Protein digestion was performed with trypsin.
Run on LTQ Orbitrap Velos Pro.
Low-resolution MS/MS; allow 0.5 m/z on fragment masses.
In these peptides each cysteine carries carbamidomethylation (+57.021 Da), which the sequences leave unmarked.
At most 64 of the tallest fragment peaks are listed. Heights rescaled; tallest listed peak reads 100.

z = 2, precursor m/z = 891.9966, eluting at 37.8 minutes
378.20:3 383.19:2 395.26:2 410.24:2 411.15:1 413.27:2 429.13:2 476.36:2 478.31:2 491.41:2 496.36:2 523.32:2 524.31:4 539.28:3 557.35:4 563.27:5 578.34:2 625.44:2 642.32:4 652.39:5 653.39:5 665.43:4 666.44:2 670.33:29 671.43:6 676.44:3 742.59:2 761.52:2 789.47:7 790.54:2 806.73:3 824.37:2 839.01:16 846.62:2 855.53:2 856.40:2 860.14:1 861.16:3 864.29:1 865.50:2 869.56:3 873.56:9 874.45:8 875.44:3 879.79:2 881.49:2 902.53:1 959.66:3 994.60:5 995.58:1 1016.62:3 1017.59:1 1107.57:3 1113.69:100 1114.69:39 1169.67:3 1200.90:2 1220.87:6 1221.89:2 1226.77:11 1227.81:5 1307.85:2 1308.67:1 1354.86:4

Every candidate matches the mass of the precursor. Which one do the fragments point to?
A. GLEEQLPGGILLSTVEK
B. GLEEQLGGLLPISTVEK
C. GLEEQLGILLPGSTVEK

Option A, GLEEQLPGGILLSTVEK. The counts of b and y ions that match are 21 for A, 14 for B and 12 for C.

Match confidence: 0.99
Identified fragments: 476.36 -> y4, 563.27 -> y5, 676.44 -> y6, 789.47 -> y7, 959.66 -> y9, 1016.62 -> y10, 1113.69 -> y11, 1226.77 -> y12, 1354.86 -> y13, 670.33 -> b6, 881.49 -> b9, 994.60 -> b10, 1107.57 -> b11, 1220.87 -> b12, 539.28 -> b5-H2O, 652.39 -> b6-H2O, 653.39 -> b6-NH3, 642.32 -> a6, 671.43 -> b6 M+1, 790.54 -> y7 M+1, 995.58 -> b10 M+1, 1017.59 -> y10 M+1, 1114.69 -> y11 M+1, 1221.89 -> b12 M+1, 1227.81 -> y12 M+1